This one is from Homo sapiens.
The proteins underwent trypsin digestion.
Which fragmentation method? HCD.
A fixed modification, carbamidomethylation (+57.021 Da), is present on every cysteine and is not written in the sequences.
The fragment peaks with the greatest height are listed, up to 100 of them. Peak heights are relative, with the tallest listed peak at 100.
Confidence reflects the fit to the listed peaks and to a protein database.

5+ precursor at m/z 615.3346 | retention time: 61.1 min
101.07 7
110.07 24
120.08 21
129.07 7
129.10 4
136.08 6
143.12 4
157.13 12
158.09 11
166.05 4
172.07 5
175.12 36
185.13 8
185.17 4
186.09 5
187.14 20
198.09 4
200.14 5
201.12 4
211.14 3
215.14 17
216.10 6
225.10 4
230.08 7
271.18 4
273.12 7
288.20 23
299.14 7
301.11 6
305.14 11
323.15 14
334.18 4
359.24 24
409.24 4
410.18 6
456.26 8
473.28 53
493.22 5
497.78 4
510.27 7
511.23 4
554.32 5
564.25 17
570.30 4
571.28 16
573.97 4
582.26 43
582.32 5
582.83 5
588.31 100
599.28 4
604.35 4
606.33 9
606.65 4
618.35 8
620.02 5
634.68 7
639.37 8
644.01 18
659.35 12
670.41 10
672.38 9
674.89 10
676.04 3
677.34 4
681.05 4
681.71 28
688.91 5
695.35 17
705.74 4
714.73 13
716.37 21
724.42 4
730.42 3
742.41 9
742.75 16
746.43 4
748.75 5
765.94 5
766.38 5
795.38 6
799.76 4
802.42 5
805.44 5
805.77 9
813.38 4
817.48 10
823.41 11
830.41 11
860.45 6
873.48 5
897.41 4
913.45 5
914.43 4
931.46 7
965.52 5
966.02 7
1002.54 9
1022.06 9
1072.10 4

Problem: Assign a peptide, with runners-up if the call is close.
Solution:
1) NAHSTAIAGLTFLHREPLLVTNGADNALR, probability 0.99

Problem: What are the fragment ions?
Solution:
101.07  int(AG-CO)
110.07  imm. H
120.08  imm. F
129.07  int(AG)
157.13  int(AI-CO)
158.09  a(2)
172.07  int(NG)
175.12  y(1)
185.13  int(AI)
186.09  b(2)
187.14  int(LT-CO)
198.09  int(TN-H2O)
201.12  int(VT)
211.14  int(PL)
215.14  int(LT)
216.10  int(TN)
225.10  int(HS)
230.08  int(DN)
271.18  y(2)-NH3
273.12  int(TNG)
288.20  y(2)
301.11  int(ADN)
305.14  b(3)-H2O
323.15  b(3)
359.24  y(3)
410.18  b(4)
456.26  y(4)-NH3
473.28  y(4)
493.22  b(5)-H2O
510.27  b(11)-H2O^2
511.23  b(5)
554.32  int(FLHR)
564.25  b(6)-H2O
570.30  y(5)-H2O
571.28  y(5)-NH3
573.97  b(16)^3
582.26  b(6)
588.31  y(5)
644.01  b(18)^3
659.35  y(6)
677.34  b(7)-H2O
681.71  b(19)^3
695.35  b(7)
714.73  b(20)^3
716.37  y(7)
766.38  b(8)
805.44  b(23)^3
805.77  b(23)^3 13C
813.38  y(8)-NH3
823.41  b(9)
830.41  y(8)
860.45  b(16)^2
913.45  y(9)-H2O
914.43  y(9)-NH3
931.46  y(9)
965.52  b(18)^2
966.02  b(18)^2 13C
1022.06  b(19)^2

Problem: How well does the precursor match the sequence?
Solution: m/z (calc) = 615.3326; error = +3.3 ppm.

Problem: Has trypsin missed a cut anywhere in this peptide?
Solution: The enzyme failed to cut after R15, giving a count of 1.

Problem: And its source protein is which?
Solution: WD repeat-containing protein 36 (WDR36, Q8NI36), residues 274 to 302.